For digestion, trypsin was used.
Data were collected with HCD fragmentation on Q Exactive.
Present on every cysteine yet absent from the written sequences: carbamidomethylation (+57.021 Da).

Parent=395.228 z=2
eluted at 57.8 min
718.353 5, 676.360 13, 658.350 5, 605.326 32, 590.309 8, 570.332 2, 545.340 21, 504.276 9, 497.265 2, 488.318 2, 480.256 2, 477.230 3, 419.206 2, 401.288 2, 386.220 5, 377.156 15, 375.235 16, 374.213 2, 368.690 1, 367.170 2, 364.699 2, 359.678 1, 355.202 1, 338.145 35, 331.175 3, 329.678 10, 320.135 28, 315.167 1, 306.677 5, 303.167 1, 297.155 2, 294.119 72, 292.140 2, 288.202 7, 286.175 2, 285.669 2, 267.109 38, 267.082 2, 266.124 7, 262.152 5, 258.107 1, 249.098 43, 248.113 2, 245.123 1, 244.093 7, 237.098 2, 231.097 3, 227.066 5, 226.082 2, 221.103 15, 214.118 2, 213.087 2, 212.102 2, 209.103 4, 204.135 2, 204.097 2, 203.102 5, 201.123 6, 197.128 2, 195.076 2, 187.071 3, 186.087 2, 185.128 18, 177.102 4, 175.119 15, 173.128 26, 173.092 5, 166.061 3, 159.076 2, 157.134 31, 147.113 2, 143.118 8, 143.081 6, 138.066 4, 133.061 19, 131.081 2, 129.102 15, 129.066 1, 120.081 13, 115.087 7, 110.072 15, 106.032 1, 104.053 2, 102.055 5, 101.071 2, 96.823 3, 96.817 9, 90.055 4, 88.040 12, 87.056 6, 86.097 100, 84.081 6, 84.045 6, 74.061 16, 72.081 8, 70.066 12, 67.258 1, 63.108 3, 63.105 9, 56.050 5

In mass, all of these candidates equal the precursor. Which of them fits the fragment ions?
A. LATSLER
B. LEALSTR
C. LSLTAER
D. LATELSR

D, peptide LATELSR. Matched fragment ions of the b and y series: 7 for A, 2 for B, 3 for C and 9 for D.

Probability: 99%
Annotation:
175.119: y1+
262.152: y2+
375.235: y3+
504.276: y4+
605.326: y5+
303.167: y5++
676.360: y6+
185.128: b2+
286.175: b3+
245.123: y2-NH3+
658.350: y6-H2O+
329.678: y6-H2O++
157.134: a2+
386.220: precursor-H2O++
74.061: immonium T
84.045: immonium E-H2O
86.097: immonium L/I
102.055: immonium E